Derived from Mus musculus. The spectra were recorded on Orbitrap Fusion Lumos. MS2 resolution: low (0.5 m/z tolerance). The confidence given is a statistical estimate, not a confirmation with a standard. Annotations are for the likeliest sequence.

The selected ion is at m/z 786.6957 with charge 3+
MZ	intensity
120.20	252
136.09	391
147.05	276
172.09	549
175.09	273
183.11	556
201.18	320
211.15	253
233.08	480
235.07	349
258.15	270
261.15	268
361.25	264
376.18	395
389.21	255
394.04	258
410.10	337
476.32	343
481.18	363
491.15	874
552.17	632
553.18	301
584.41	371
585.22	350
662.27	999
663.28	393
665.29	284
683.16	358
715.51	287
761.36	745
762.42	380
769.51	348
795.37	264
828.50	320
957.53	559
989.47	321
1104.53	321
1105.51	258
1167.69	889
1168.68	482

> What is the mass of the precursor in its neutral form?
2357.065 Da. Working: subtract the proton mass 1.00728 from the m/z, then multiply by 3.

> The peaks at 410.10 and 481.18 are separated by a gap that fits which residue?
Subtraction gives 71.08, which matches the residue mass of alanine (A) (71.04).

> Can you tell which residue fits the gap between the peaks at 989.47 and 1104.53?
The gap equals 115.06 and corresponds to aspartate (D), which has a residue mass of 115.03.

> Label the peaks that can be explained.
147.05 is y1 +K, 476.32 is y4 +TVE, 662.27 is y6 +GE, 761.36 is y7 +V, 989.47 is y9 +DI, 1104.53 is y10 +D, 683.16 is y12^2+ +PY, 410.10 is b3 +DFM[+15.9949], 481.18 is b4 +A, 552.17 is b5 +A, 665.29 is b6 +L, 258.15 is y2-18, 235.07 is a2, 120.20 is Imm-F, 136.09 is Imm-Y, 553.18 is b5 M+1, 663.28 is y6 M+1, 762.42 is y7 M+1, 1105.51 is y10 M+1

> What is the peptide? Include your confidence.
DFM[+15.9949]AALEAEPYDDIVGETVEK (almost certain, 99%)